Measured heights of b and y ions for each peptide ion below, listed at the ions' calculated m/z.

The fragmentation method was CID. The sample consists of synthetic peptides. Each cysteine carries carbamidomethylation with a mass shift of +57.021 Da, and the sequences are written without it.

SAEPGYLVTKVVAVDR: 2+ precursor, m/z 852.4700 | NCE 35
<peaks>
mass=288.119, height=1 <b3>
mass=290.146, height=1 <y2>
mass=385.172, height=1 <b4>
mass=389.214, height=1 <y3>
mass=442.193, height=1 <b5>
mass=444.269, height=1 <y8^2>
mass=460.251, height=3 <y4>
mass=493.803, height=1 <y9^2>
mass=550.345, height=1 <y10^2>
mass=559.320, height=5 <y5>
mass=605.257, height=2 <b6>
mass=631.877, height=2 <y11^2>
mass=658.366, height=8 <b13^2>
mass=658.388, height=8 <y6>
mass=660.388, height=1 <y12^2>
mass=708.914, height=100 <y13^2>
mass=718.341, height=3 <b7>
mass=773.435, height=5 <y14^2>
mass=786.483, height=5 <y7>
mass=808.954, height=1 <y15^2>
mass=817.409, height=3 <b8>
mass=887.531, height=16 <y8>
mass=918.457, height=1 <b9>
mass=986.599, height=14 <y9>
mass=1046.552, height=1 <b10>
mass=1099.683, height=12 <y10>
mass=1145.620, height=2 <b11>
mass=1244.688, height=2 <b12>
mass=1262.747, height=2 <y11>
mass=1315.726, height=1 <b13>
mass=1319.768, height=2 <y12>
mass=1414.794, height=1 <b14>
mass=1416.821, height=6 <y13>
mass=1529.821, height=3 <b15>
mass=1545.864, height=1 <y14>
</peaks>

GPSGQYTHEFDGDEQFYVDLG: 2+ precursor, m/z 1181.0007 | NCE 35
<peaks>
mass=403.219, height=1 <y4>
mass=427.194, height=4 <b5>
mass=566.282, height=8 <y5>
mass=590.257, height=2 <b6>
mass=610.254, height=5 <b11^2>
mass=691.305, height=6 <b7>
mass=696.279, height=4 <b13^2>
mass=713.350, height=3 <y6>
mass=824.829, height=9 <b15^2>
mass=828.363, height=9 <b8>
mass=835.852, height=1 <y14^2>
mass=841.409, height=2 <y7>
mass=886.376, height=4 <y15^2>
mass=898.363, height=18 <b16^2>
mass=957.406, height=19 <b9>
mass=970.452, height=20 <y8>
mass=979.895, height=44 <b17^2>
mass=1029.429, height=65 <b18^2>
mass=1031.937, height=7 <y17^2>
mass=1060.448, height=5 <y18^2>
mass=1085.479, height=17 <y9>
mass=1086.943, height=78 <b19^2>
mass=1104.474, height=26 <b10>
mass=1142.500, height=11 <y10>
mass=1143.485, height=100 <b20^2>
mass=1152.490, height=3 <y20^2>
mass=1219.501, height=30 <b11>
mass=1257.527, height=3 <y11>
mass=1276.523, height=3 <b12>
mass=1391.550, height=30 <b13>
mass=1404.595, height=5 <y12>
mass=1520.592, height=13 <b14>
mass=1533.638, height=4 <y13>
mass=1648.651, height=24 <b15>
mass=1670.697, height=2 <y14>
mass=1771.745, height=2 <y15>
mass=1795.719, height=25 <b16>
mass=1934.808, height=3 <y16>
mass=1958.783, height=2 <b17>
</peaks>

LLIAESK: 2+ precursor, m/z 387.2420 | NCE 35
<peaks>
mass=147.113, height=1 <y1>
mass=227.175, height=39 <b2>
mass=234.145, height=4 <y2>
mass=274.158, height=2 <y5^2>
mass=330.700, height=1 <y6^2>
mass=340.259, height=5 <b3>
mass=363.187, height=2 <y3>
mass=411.297, height=1 <b4>
mass=434.225, height=14 <y4>
mass=540.339, height=3 <b5>
mass=547.309, height=100 <y5>
mass=627.371, height=1 <b6>
mass=660.393, height=4 <y6>
</peaks>

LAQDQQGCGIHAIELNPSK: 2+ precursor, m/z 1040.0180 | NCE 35
<peaks>
mass=313.187, height=3 <b3>
mass=331.198, height=27 <y3>
mass=428.214, height=11 <b4>
mass=445.241, height=17 <y4>
mass=504.777, height=2 <y9^2>
mass=556.273, height=7 <b5>
mass=558.325, height=23 <y5>
mass=561.319, height=1 <y10^2>
mass=604.777, height=1 <b11^2>
mass=640.296, height=1 <b12^2>
mass=684.331, height=7 <b6>
mass=687.367, height=47 <y6>
mass=698.356, height=3 <y13^2>
mass=741.353, height=3 <b7>
mass=761.359, height=2 <b14^2>
mass=762.385, height=4 <y14^2>
mass=800.451, height=29 <y7>
mass=817.901, height=58 <b15^2>
mass=826.415, height=26 <y15^2>
mass=871.488, height=44 <y8>
mass=874.923, height=15 <b16^2>
mass=883.928, height=33 <y16^2>
mass=901.383, height=5 <b8>
mass=923.449, height=5 <b17^2>
mass=947.957, height=26 <y17^2>
mass=958.405, height=7 <b9>
mass=966.965, height=5 <b18^2>
mass=983.476, height=10 <y18^2>
mass=1008.547, height=100 <y9>
mass=1071.489, height=10 <b10>
mass=1121.631, height=8 <y10>
mass=1178.653, height=32 <y11>
mass=1208.548, height=36 <b11>
mass=1279.585, height=30 <b12>
mass=1338.683, height=13 <y12>
mass=1392.669, height=52 <b13>
mass=1395.705, height=55 <y13>
mass=1521.711, height=31 <b14>
mass=1523.763, height=19 <y14>
mass=1634.796, height=30 <b15>
mass=1651.822, height=4 <y15>
mass=1748.839, height=53 <b16>
mass=1766.849, height=3 <y16>
mass=1845.891, height=1 <b17>
mass=1932.923, height=1 <b18>
</peaks>